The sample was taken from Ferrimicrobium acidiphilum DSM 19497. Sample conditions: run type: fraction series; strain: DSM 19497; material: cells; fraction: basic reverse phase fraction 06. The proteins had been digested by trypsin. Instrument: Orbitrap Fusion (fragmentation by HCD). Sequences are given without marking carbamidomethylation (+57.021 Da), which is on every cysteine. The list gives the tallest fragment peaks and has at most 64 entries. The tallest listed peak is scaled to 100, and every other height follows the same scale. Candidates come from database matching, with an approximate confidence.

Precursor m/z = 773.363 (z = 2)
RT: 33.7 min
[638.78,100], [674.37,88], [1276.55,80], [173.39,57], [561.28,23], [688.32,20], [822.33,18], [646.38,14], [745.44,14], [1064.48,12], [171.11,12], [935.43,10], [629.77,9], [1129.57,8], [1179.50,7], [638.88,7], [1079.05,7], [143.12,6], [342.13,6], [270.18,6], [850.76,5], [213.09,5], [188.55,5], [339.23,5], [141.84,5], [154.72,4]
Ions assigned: 822.33 y6, 935.43 y7 +L, 1064.48 y8 +E, 1179.50 y9 +D, 1276.55 y10 +P, 638.78 y10^2+, 688.32 y11^2+ +V, 171.11 b2 +GI, 270.18 b3 +V, 629.77 y10-H2O^2+, 143.12 a2, 213.09 int PD
Assignment: GIVPDELNEDW[Dioxidation]AR - fair